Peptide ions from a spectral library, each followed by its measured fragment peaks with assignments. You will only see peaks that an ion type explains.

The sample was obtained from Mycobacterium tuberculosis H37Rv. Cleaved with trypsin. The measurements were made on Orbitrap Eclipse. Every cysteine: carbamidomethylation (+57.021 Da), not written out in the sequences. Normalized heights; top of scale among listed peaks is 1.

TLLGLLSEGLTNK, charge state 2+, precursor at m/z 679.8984
    129.1023=0.083 [y(1)-H2O]
    143.1179=0.070 [int(LG-CO)]
    171.1132=0.056 [int(LG)]
    187.1443=1.000 [a(2)]
    215.1393=0.422 [b(2)]
    261.1564=0.085 [y(2)]
    284.1973=0.138 [int(LLG)]
    328.2235=0.053 [b(3)]
    362.2041=0.156 [y(3)]
    367.2345=0.112 [b(4)-H2O]
    385.2451=0.115 [b(4)]
    475.2888=0.053 [y(4)]
    480.3189=0.088 [b(5)-H2O]
    532.3091=0.194 [y(5)]
    661.3494=0.121 [y(6)]
    748.3833=0.454 [y(7)]
    861.4656=0.470 [y(8)]
    974.5495=0.115 [y(9)]
    1031.5687=0.574 [y(10)]
    1144.6530=0.357 [y(11)]
Reliability: near certain

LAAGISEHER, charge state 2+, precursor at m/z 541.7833
    157.1333=0.499 [a(2)]
    175.1188=0.386 [y(1)]
    185.1288=0.323 [b(2)]
    414.2050=0.250 [y(7)++]
    449.7237=0.441 [y(8)++]
    485.2425=0.392 [y(9)++]
    657.2975=0.925 [y(5)]
    827.4014=0.744 [y(7)]
    898.4387=1.000 [y(8)]
    969.4774=0.322 [y(9)]
Reliability: near certain

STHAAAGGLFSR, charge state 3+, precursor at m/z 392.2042
    110.0712=0.185 [H immonium]
    120.0810=0.447 [F immonium]
    158.0934=0.132 [y(1)-NH3]
    175.1191=0.624 [y(1)]
    245.1246=0.189 [y(2)-NH3]
    262.1515=0.468 [y(2)]
    326.1458=0.244 [b(3)]
    397.1827=0.278 [b(4)]
    409.2194=1.000 [y(3)]
    468.2192=0.173 [b(5)]
    636.3467=0.139 [y(6)]
    653.2985=0.145 [b(8)]
Reliability: near certain

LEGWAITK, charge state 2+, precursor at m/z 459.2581
    129.1020=0.195 [y(1)-H2O]
    130.0861=0.110 [y(1)-NH3]
    147.1130=0.166 [y(1)]
    159.0918=0.154 [W immonium]
    215.1392=1.000 [a(2)]
    243.1346=0.271 [b(2)]
    244.1082=0.221 [int(GW)]
    248.1608=0.451 [y(2)]
    315.1459=0.505 [int(GWA)]
    355.1404=0.096 [int(EGW-H2O)]
    361.2449=0.259 [y(3)]
    373.1507=0.100 [int(EGW)]
    428.2326=0.097 [int(GWAI)]
    432.2828=0.271 [y(4)]
    444.1880=0.170 [int(EGWA)]
    618.3600=0.095 [y(5)]
    675.3838=0.894 [y(6)]
    786.4178=0.116 [y(7)-H2O]
    804.4285=0.427 [y(7)]
Reliability: near certain

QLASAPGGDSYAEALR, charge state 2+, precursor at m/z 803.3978
    175.1186=0.065 [y(1)]
    214.1547=0.132 [a(2)]
    224.1394=0.042 [b(2)-H2O]
    225.1235=0.040 [b(2)-NH3]
    242.1497=0.095 [b(2)]
    296.1605=0.042 [b(3)-NH3]
    313.1866=0.093 [b(3)]
    359.2421=0.040 [y(3)]
    382.2103=0.078 [b(4)-H2O]
    383.1944=0.050 [b(4)-NH3]
    453.2466=0.074 [b(5)-H2O]
    568.2734=0.246 [y(11)++]
    794.3925=0.126 [p-H2O++]
    809.4190=0.125 [y(7)]
    1038.4860=0.092 [y(10)]
    1135.5381=1.000 [y(11)]
    1206.5680=0.097 [y(12)]
    1293.6078=0.157 [y(13)]
    1364.6444=0.167 [y(14)]
Reliability: near certain